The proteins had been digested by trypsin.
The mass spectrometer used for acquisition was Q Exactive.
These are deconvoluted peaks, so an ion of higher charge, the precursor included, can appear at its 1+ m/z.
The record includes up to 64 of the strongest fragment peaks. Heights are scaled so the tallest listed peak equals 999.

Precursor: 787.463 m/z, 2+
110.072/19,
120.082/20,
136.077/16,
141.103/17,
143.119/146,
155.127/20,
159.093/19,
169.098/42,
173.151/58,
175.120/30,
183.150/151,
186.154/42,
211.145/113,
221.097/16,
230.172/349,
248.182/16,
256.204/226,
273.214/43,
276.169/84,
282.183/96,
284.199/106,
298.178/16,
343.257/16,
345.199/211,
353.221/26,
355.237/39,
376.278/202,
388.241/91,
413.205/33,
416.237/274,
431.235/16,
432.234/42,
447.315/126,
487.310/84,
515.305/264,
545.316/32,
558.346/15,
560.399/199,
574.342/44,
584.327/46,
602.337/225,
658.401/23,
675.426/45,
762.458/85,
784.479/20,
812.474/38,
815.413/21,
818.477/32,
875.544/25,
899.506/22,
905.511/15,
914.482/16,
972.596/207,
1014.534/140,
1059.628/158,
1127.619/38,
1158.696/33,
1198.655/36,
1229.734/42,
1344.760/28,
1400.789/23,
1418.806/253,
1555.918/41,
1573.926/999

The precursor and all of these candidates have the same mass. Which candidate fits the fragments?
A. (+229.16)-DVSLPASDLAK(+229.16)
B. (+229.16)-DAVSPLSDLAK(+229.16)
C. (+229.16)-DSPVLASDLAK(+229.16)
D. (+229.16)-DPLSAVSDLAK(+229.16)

(+229.16)-DAVSPLSDLAK(+229.16), option B. Matched ions (b and y): 12 for A, 19 for B, 13 for C and 12 for D.

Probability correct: 99%
Matched peaks:
  183.150 int PL-CO
  211.145 int PL
  230.172 tag ion
  298.178 int SPL
  345.199 b1
  376.278 y1
  388.241 a2
  413.205 int PLSD
  416.237 b2
  447.315 y2
  487.310 a3
  515.305 b3
  560.399 y3
  574.342 a4
  584.327 b4-H2O
  602.337 b4
  658.401 y4-NH3
  675.426 y4
  762.458 y5
  784.479 a6
  812.474 b6
  875.544 y6
  899.506 b7
  972.596 y7
  1014.534 b8
  1059.628 y8
  1127.619 b9
  1158.696 y9
  1198.655 b10
  1229.734 y10
  1573.926 p